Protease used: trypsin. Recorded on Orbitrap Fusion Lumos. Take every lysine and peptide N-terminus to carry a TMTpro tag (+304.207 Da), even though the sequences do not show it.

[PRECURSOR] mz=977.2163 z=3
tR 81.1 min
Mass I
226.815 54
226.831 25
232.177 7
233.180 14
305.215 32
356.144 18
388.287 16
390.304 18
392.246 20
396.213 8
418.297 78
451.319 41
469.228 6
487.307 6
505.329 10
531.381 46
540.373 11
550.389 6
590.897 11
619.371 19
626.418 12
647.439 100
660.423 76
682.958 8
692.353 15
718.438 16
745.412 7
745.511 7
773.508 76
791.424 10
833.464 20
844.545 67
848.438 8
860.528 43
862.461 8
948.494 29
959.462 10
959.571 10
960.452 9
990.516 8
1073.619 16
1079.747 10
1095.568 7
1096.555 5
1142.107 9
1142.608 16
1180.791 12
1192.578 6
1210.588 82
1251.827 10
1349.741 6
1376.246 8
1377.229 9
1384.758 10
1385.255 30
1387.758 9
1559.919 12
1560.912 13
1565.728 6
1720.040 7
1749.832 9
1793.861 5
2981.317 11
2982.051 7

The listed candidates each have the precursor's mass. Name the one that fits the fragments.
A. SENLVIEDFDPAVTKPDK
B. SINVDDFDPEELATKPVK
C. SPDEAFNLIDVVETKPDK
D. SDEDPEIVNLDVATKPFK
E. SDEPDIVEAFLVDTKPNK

Answer: B
Per candidate, the matched b and y ions number 2 for A, 23 for B, 2 for C, 2 for D and 2 for E.

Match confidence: 99%
Annotation:
- 451.319: y1+
- 550.389: y2+
- 647.439: y3+
- 1079.747: y4+
- 540.373: y4++
- 1180.791: y5+
- 590.897: y5++
- 1251.827: y6+
- 626.418: y6++
- 682.958: y7++
- 1720.040: y10+
- 860.528: y10++
- 392.246: b1+
- 505.329: b2+
- 619.371: b3+
- 718.438: b4+
- 833.464: b5+
- 948.494: b6+
- 1095.568: b7+
- 1210.588: b8+
- 1565.728: b11+
- 1749.832: b13+
- 1142.107: b15++
- 1192.578: b8-H2O+
- 356.144: int PEE
- 469.228: int PEEL
- 305.215: whole tag
- 1142.608: b15++ 13C